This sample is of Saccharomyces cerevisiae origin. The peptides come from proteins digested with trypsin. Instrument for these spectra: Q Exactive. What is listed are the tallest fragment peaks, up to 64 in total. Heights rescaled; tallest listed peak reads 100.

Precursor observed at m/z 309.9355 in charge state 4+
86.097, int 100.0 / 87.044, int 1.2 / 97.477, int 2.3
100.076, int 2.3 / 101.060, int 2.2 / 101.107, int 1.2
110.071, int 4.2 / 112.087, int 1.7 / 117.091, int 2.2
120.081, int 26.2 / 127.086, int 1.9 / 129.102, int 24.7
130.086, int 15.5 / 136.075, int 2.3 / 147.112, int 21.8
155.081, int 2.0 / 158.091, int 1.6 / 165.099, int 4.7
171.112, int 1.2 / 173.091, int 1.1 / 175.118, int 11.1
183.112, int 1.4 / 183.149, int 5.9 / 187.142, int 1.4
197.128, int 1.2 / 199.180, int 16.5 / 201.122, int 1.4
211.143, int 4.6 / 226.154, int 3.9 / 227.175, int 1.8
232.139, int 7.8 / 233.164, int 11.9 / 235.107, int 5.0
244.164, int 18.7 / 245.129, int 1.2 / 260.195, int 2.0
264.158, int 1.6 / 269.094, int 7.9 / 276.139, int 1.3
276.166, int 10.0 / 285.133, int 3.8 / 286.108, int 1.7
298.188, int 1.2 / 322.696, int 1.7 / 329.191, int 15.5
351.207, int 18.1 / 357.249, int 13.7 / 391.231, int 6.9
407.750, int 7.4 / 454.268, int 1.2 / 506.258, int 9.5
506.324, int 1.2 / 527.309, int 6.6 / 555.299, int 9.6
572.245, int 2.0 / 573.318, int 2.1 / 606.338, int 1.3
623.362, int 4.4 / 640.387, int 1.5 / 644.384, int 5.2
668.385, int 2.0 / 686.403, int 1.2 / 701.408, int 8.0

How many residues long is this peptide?
Length: 11 residues.

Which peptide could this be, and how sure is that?
KPHFIIATPGR, 95%

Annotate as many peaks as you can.
86.097 = Imm-L/I, 101.107 = a1, 110.071 = Imm-H, 112.087 = Imm-R-NH3, 120.081 = Imm-F, 158.091 = y1-NH3, 165.099 = y3^2+, 175.118 = y1, 226.154 = b2, 232.139 = y2, 329.191 = y3, 606.338 = b5-NH3, 623.362 = b5

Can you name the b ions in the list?
b2 and b5.

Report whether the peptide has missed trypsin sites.
None.

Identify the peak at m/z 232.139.
m/z 232.139 is labelled y2, which refers to the last 2 residues (GR), charge 1+.

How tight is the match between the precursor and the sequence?
m/z calculated: 309.9357. Resulting error: -0.8 ppm.